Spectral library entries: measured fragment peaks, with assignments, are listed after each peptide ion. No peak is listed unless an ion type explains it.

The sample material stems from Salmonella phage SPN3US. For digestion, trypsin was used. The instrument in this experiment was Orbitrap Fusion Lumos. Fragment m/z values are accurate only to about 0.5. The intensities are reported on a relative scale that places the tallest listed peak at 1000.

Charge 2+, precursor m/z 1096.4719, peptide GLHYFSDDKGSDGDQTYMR
110.08 (421) [imm(H)]
136.06 (20) [imm(Y)]
143.12 (27) [a2]
175.06 (157) [y1]
280.19 (36) [a3]
290.11 (279) [b3-H2O]
306.21 (43) [y2]
308.11 (1000) [b3]
443.23 (149) [a4]
453.11 (33) [b4-H2O]
469.21 (51) [y3]
471.19 (242) [b4]
472.18 (90) [b4 isotope]
570.30 (36) [y4]
590.23 (92) [a5]
618.27 (94) [b5]
677.28 (35) [a6]
680.24 (21) [y5-H2O]
681.25 (22) [y5-NH3]
687.26 (35) [b6-H2O]
698.21 (361) [y5]
699.38 (139) [y5 isotope]
705.24 (58) [b6]
792.30 (24) [a7]
795.38 (30) [y6-H2O]
820.32 (51) [b7]
821.50 (23) [b7 isotope]
870.34 (272) [y7]
943.30 (105) [y16++]
1011.81 (221) [y17++]
1063.29 (20) [b9]
1072.42 (23) [y9]
1129.34 (89) [y10]
1257.49 (54) [y11]
Match probability: 0.99